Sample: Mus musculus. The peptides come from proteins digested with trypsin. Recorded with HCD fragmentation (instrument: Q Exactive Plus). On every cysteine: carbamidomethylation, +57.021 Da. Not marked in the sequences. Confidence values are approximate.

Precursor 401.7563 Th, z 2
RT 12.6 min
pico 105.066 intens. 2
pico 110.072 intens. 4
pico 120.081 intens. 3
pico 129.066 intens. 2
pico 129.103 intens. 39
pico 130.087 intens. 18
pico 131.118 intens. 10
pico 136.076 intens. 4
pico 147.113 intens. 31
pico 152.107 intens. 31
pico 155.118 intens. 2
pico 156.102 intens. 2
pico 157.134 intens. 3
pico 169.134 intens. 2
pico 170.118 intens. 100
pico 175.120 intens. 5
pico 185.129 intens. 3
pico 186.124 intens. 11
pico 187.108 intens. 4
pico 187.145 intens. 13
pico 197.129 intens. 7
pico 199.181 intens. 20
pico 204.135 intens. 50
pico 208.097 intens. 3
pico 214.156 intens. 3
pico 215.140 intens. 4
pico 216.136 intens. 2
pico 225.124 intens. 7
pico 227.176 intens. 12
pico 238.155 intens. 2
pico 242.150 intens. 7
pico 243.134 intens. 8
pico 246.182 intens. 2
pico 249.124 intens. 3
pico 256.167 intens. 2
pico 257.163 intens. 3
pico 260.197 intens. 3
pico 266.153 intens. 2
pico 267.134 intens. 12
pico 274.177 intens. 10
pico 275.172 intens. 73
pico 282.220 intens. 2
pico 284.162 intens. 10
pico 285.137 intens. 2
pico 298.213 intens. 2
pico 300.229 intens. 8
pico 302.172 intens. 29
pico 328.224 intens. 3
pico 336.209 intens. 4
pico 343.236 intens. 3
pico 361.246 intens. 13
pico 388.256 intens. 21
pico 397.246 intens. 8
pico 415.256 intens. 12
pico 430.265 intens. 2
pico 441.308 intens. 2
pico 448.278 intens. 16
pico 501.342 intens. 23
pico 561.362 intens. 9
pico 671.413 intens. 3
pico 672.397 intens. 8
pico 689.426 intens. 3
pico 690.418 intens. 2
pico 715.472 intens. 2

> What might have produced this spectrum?
SK[hydroxyisobutyryl]LIAGK
Confidence: fairly high

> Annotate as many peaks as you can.
147.113 = y1 | 204.135 = y2 | 275.172 = y3 | 388.256 = y4 | 501.342 = y5 | 715.472 = y6 | 302.172 = b2 | 415.256 = b3 | 129.103 = y1-H2O | 130.087 = y1-NH3 | 186.124 = y2-H2O | 187.108 = y2-NH3 | 257.163 = y3-H2O | 284.162 = b2-H2O | 397.246 = b3-H2O | 274.177 = a2 | 129.066 = int(AG) | 157.134 = int(IA-CO) | 185.129 = int(IA) | 199.181 = int(LI-CO) | 227.176 = int(LI) | 242.150 = int(IAG) | 298.213 = int(LIA) | 300.229 = int(K[hydroxyisobutyryl]L-CO) | 328.224 = int(K[hydroxyisobutyryl]L) | 441.308 = int(K[hydroxyisobutyryl]LI)

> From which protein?
Ubiquitin-like modifier-activating enzyme 1 Y (Uba1y, P31254), residues 883 to 889 (shared; other genes: 1).

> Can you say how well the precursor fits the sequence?
The m/z should be 401.7553 in theory, so the error is +2.5 ppm.